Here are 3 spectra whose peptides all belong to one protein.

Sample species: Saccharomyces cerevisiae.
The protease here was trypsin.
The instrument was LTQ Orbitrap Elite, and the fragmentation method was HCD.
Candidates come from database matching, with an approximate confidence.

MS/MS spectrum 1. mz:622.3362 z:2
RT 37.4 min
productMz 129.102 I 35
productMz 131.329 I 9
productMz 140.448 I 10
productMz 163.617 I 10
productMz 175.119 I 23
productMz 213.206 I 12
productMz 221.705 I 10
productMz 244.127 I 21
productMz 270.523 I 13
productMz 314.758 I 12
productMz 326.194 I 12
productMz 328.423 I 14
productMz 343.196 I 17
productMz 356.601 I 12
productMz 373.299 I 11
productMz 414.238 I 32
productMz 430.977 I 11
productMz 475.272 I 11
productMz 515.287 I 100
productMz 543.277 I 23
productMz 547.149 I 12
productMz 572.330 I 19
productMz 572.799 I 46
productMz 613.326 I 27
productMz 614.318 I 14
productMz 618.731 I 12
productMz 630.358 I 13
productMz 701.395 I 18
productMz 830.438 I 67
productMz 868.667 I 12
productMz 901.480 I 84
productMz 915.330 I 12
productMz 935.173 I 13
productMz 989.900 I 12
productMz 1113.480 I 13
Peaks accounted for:
mz,ion
175.12,y1
630.36,y4
701.40,y5
830.44,y6
901.48,y7
515.29,y8^2
572.80,y9^2
343.20,b3
414.24,b4
543.28,b5
614.32,b6
613.33,precursor-H2O^2
244.13,DK internal
Top candidate: VDKAEAQK[Succinyl]VR (almost certain, 99%)

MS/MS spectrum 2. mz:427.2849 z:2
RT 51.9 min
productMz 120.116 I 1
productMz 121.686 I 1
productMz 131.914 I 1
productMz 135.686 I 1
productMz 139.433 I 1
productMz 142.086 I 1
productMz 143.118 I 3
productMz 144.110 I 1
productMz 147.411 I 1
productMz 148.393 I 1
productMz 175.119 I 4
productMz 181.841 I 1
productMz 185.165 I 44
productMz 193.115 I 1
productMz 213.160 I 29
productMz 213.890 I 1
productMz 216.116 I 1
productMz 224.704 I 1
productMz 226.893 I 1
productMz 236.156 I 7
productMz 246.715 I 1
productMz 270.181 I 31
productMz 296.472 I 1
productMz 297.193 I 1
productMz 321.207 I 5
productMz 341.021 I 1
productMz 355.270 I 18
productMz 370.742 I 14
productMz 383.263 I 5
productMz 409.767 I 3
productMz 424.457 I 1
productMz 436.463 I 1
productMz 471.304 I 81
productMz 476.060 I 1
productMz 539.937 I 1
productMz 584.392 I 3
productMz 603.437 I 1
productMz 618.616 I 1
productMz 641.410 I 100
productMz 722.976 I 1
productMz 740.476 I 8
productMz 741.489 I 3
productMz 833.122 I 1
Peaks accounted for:
mz,ion
175.12,y1
471.30,y4
236.16,y4^2
584.39,y5
641.41,y6
321.21,y6^2
740.48,y7
370.74,y7^2
213.16,b2
270.18,b3
383.26,b4
185.17,a2
355.27,a4
297.19,PAK internal
Top candidate: LVGIPAKR (almost certain, 99%)

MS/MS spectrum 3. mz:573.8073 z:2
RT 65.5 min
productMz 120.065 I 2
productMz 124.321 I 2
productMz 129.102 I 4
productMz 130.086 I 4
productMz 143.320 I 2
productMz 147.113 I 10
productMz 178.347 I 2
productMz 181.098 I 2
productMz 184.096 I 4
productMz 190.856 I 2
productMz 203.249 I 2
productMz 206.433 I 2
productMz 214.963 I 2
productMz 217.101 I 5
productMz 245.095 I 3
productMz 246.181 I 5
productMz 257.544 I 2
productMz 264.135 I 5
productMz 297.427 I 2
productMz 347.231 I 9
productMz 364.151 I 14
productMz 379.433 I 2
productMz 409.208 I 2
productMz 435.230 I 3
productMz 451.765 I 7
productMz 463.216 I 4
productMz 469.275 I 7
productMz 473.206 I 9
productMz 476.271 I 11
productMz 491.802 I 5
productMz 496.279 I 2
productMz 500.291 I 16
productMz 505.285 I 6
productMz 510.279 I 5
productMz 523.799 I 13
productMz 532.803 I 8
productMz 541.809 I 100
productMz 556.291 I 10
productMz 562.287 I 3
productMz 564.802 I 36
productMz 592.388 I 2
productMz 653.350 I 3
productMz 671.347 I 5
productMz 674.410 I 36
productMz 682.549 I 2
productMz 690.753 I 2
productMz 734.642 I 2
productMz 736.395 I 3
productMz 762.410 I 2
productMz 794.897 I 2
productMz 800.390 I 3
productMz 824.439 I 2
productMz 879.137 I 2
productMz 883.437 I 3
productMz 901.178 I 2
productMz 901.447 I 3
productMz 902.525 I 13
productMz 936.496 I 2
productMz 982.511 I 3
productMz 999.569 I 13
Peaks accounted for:
mz,ion
147.11,y1
246.18,y2
347.23,y3
476.27,y4
674.41,y6
902.53,y7
451.77,y7^2
999.57,y8
500.29,y8^2
245.10,b2
473.21,b3
671.35,b5
800.39,b6
901.45,b7
129.10,y1-H2O
130.09,y1-NH3
181.10,b2-CH4SO
409.21,b3-CH4SO
883.44,b7-H2O
217.10,a2
541.81,precursor-CH4SO^2
564.80,precursor-H2O^2
653.35,PK[Succinyl]VVE internal
Top candidate: M[Oxidation]PK[Succinyl]VVETVK (almost certain, 99%)

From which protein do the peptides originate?
Import motor subunit, mitochondrial (SSC1, P0CS90).

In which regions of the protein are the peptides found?
LVGIPAKR (77-84), MPKVVETVK (369-377), VDKAEAQKVR (580-589).

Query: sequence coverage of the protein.
The peptides cover 27 of the 654 residues, i.e. 4%.